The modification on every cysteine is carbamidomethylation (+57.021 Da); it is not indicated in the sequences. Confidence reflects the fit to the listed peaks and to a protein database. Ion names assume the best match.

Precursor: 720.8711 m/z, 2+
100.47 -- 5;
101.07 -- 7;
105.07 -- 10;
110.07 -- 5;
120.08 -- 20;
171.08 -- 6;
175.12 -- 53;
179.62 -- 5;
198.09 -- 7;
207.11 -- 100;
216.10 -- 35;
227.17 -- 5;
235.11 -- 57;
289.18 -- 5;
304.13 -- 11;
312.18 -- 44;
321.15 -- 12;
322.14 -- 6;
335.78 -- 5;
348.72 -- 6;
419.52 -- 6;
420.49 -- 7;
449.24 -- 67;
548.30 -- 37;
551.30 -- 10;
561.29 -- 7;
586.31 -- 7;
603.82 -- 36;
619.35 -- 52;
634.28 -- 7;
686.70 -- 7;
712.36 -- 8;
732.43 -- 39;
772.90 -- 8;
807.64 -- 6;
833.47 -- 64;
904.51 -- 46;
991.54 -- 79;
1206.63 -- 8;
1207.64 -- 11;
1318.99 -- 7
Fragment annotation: 175.12: y1, 312.18: y2, 449.24: y3, 548.30: y4, 619.35: y5, 732.43: y6, 833.47: y7, 904.51: y8, 991.54: y9, 1206.63: y11, 603.82: y11(2+), 235.11: b2, 322.14: b3, 551.30: y10-H2O(2+), 304.13: b3-H2O, 207.11: a2, 712.36: precursor-NH3(2+), 198.09: internal SQ-H2O, 216.10: internal SQ, 101.07: immonium Q, 110.07: immonium H, 120.08: immonium F, 1207.64: y11 M+1
Sequence: SFSQSATLAVHHR
P(correct): 99%
Mods: none
Mass error: +0.5 ppm
Matched intensity: 87%
Measured neutral mass: 1439.728 Da

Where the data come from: Taxonomy: Homo sapiens. Protease used: trypsin. The method of fragmentation was HCD.